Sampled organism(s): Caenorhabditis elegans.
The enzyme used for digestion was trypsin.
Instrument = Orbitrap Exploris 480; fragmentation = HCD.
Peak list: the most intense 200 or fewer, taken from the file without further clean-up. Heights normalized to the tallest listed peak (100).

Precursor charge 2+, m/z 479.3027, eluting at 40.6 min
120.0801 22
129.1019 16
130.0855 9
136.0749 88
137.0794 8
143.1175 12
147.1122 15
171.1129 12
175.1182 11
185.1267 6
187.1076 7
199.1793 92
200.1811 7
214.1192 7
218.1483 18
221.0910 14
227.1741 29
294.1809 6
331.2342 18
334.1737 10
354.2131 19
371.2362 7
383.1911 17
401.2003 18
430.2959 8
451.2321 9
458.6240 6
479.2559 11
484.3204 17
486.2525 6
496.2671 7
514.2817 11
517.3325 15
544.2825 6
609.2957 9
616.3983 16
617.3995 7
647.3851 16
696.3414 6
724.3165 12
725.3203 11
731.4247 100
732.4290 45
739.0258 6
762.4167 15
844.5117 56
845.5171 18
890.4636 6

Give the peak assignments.
147.1122 [y1 +K], 218.1483 [y2 +A], 331.2342 [y3 +I], 430.2959 [y4 +V], 517.3325 [y5 +S], 616.3983 [y6 +V], 731.4247 [y7 +D], 844.5117 [y8 +L], 227.1741 [b2 +IL], 129.1019 [y1-H2O], 130.0855 [y1-NH3], 199.1793 [a2], 185.1267 [IA internal], 187.1076 [VS internal], 401.2003 [DVSV internal], 200.1811 [a2 isotope], 617.3995 [y6 isotope], 732.4290 [y7 isotope], 845.5171 [y8 isotope]

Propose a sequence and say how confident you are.
ILDVSVIAK
Estimated confidence: 99%

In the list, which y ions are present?
y1, y2, y3, y4, y5, y6, y7 and y8.

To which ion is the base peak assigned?
The signal at m/z 731.4247 corresponds to y7, namely the last 7 residues (DVSVIAK), charge 1+.

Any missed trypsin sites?
No missed cleavages.